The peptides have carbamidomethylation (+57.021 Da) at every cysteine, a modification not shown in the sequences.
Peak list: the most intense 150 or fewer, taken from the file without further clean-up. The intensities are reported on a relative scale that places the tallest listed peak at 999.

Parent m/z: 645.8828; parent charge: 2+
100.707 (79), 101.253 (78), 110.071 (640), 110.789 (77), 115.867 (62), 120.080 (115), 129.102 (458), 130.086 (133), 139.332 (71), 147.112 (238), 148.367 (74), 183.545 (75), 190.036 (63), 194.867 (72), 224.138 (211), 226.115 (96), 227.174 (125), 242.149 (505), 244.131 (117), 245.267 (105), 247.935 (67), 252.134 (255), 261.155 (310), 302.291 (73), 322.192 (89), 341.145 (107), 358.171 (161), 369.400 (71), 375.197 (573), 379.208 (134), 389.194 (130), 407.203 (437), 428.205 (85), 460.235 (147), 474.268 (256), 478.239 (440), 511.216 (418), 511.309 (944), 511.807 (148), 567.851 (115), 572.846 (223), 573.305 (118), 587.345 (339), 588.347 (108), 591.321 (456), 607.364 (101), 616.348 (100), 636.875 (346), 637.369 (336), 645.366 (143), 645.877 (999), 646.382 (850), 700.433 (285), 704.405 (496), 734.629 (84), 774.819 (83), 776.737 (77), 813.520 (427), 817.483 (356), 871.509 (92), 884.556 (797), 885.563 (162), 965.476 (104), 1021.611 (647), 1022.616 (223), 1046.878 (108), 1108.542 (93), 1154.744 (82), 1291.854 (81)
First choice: [Acetyl]-NLHALILVNNK
Confidence: near certain
Modifications: acetylation on the N-terminus
Molecular formula: C58H99N17O16
Calculated monoisotopic mass: 1289.7456 Da
Precursor mass error: +4.2 ppm
Bond coverage: 10 of 10
Protein's organism: Homo sapiens
Precursor neutral mass: 1289.751 Da
Interpreted peaks: 110.071 is imm. H; 129.102 is y1-H2O; 130.086 is y1-NH3; 147.112 is y1; 227.174 is int. LI; 242.149 is a2; 244.131 is y2-NH3; 252.134 is b2-H2O; 261.155 is y2; 358.171 is y3-NH3; 375.197 is y3; 379.208 is a3; 389.194 is b3-H2O; 407.203 is b3; 474.268 is y4; 478.239 is b4; 511.309 is y9^2; 511.807 is y9^2 M+1; 567.851 is y10^2; 587.345 is y5; 588.347 is y5 M+1; 591.321 is b5; 636.875 is precursor-H2O^2; 637.369 is precursor-NH3^2; 645.877 is precursor^2; 646.382 is precursor^2 M+1; 700.433 is y6; 704.405 is b6; 813.520 is y7; 817.483 is b7; 884.556 is y8; 885.563 is y8 M+1; 1021.611 is y9; 1022.616 is y9 M+1

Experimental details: In terms of species, the sample is from Homo sapiens. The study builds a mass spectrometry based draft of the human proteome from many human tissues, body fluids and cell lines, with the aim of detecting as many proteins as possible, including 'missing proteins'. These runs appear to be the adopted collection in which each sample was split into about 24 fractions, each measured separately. Digestion of the proteins employed trypsin. Tandem mass spectra were obtained by HCD.